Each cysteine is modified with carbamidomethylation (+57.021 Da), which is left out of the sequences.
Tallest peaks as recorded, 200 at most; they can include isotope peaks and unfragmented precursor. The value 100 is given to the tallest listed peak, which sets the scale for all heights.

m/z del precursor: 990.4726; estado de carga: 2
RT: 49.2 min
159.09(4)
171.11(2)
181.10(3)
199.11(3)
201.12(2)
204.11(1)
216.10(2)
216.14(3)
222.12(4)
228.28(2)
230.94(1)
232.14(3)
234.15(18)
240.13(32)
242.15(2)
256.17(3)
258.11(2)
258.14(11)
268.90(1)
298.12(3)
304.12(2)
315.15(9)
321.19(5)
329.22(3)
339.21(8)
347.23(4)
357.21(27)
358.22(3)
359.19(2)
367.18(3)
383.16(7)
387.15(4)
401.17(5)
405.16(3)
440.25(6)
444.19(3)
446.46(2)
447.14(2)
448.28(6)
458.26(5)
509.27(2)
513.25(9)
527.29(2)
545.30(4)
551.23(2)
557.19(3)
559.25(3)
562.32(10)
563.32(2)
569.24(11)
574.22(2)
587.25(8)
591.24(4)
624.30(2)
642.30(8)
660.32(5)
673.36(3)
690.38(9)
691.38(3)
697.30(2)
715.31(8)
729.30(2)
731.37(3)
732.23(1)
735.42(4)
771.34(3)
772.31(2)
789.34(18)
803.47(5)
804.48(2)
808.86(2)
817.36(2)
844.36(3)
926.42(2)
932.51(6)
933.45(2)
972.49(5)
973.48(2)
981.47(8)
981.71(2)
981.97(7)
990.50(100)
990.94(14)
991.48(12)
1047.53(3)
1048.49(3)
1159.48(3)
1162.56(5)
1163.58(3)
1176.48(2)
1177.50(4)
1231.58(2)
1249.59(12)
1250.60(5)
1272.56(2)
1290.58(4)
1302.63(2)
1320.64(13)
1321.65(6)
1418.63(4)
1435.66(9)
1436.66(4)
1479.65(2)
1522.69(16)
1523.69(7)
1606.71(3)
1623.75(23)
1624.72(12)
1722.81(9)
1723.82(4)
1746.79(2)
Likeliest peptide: EKVTSDASDDEIQNTISK - 99%
Chemical formula: C80H134N22O36; Calculated monoisotopic mass: 1978.9331 Da; Mass error: -1.2 ppm; Bonds covered: 15 of 17; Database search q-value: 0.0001; Order taken from the database: E1-K2, S17-K18
Ion assignments:
mz,ion
240.13,b2-H2O
357.21,b3
1623.75,y15
234.15,y2
1522.69,y14
1320.64,y12
1249.59,y11
258.14,b2
562.32,y5
1722.81,y16
1435.66,y13
690.38,y6
339.21,b3-H2O
981.47,prec-H2O^2
981.97,prec-H2O^2 M+1
1523.69,y14 M+1
448.28,y4
932.51,y8
1321.65,y12 M+1
440.25,b4-H2O
803.47,y7
1162.56,y10
660.32,b6
458.26,b4
1250.60,y11 M+1
347.23,y3
1177.50,b11
1723.82,y16 M+1
1436.66,y13 M+1
1290.58,b12
545.30,b5
1418.63,b13
673.36,y6-NH3
329.22,a3
691.38,y6 M+1
1047.53,y9
731.37,b7
216.14,y2-H2O
1159.48,b11-H2O
358.22,b3 M+1
1606.71,y15-NH3
201.12,internal-VT
1272.56,b12-H2O
817.36,b15^2
1302.63,y12-H2O
563.32,y5 M+1
1746.79,b16
216.10,internal-NT
808.86,b15-NH3^2
242.15,internal-IQ
304.12,internal-TSD
447.14,internal-SDDE
1231.58,y11-H2O
527.29,b5-H2O

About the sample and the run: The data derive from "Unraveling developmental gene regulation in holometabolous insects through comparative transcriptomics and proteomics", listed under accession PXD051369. The specimen is from Bombyx mori. The protein sample was treated with trypsin for digestion. Run on Orbitrap Exploris 480, fragmented with HCD.